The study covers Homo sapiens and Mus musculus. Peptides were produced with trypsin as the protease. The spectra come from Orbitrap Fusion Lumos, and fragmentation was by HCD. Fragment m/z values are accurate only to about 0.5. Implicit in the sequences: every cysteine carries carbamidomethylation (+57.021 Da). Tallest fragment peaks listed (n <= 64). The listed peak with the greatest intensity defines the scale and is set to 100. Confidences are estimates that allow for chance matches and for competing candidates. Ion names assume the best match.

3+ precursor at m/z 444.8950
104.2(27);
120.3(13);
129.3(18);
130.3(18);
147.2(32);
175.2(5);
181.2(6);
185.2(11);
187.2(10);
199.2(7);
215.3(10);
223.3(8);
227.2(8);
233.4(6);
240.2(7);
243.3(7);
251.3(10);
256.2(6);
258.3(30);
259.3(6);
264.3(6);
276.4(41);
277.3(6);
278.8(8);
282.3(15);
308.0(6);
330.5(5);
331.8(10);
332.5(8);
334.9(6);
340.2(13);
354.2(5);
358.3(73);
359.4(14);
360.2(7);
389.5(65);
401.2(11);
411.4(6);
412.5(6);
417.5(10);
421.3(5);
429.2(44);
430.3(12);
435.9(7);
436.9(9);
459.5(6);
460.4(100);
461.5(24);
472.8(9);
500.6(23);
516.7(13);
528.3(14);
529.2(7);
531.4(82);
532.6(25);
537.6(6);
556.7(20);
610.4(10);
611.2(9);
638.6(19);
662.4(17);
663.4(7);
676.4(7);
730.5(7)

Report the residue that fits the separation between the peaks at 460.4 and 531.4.
Observed difference: 71.0. Matching residue: alanine (A). Residue mass: 71.0.

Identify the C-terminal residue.
Arginine, written R.

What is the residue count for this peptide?
The peptide has 12 residues.

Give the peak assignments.
175.2 is y1 +R, 276.4 is y2 +T, 389.5 is y3 +L, 460.4 is y4 +A, 531.4 is y5 +A, 358.3 is b6²⁺, 472.8 is b9²⁺ +SAA, 258.3 is y2-H2O, 610.4 is b5-H2O, 461.5 is y4 iso1

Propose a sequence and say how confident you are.
QQLEESSAALTR [secure]

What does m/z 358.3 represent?
The annotation at m/z 358.3 is b6²⁺, which stands for the first 6 residues (QQLEES), charge 2+.